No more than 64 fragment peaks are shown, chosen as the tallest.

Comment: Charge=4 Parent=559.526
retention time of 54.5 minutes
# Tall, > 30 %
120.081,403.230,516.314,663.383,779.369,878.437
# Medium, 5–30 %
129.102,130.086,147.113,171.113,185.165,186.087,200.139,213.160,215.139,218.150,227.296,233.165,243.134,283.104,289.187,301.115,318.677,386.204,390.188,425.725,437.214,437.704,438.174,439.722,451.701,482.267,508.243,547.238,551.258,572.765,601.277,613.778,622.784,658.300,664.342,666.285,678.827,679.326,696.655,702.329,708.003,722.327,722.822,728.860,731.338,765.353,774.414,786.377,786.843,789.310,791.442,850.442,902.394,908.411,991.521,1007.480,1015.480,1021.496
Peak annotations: immonium F at 120.08, y(1)-H2O at 129.10, y(1)-NH3 at 130.09, y(1) at 147.11, b(8)^2 at 439.72, y(10)-H2O^2 at 613.78, y(10)^2 at 622.78, y(5) at 664.34, y(11)^2 at 679.33, b(7) at 765.35, b(14)^2 at 786.38, a(8) at 850.44, b(8) at 878.44, b(9) at 991.52
Call: EDGTPKHIIQM(ox)TGFKMEEK
ID confidence: 0.85
Competing matches: EDGTPKHIIQMTGFKM(ox)EEK (0.05)
Chemical formula: C96H155N25O32S2
Explained intensity: 30%
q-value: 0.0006
Source protein: SMC5-SMC6 complex localization factor protein 1 (SLF1, Q9BQI6)
Residues: 2-20
Taxon: Homo sapiens
Neutral mass: 2234.075 Da
Order taken from the database: E1-H7, Q10-F14, K15-E18

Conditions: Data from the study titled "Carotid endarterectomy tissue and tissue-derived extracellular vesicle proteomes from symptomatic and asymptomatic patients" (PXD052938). Organism: Homo sapiens. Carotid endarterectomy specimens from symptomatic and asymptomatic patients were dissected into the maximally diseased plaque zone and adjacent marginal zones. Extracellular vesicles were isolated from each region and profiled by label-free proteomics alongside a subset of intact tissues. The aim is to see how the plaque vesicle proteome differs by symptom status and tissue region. The protease used was trypsin. MS2 spectra: HCD, acquired on Orbitrap Exploris 480.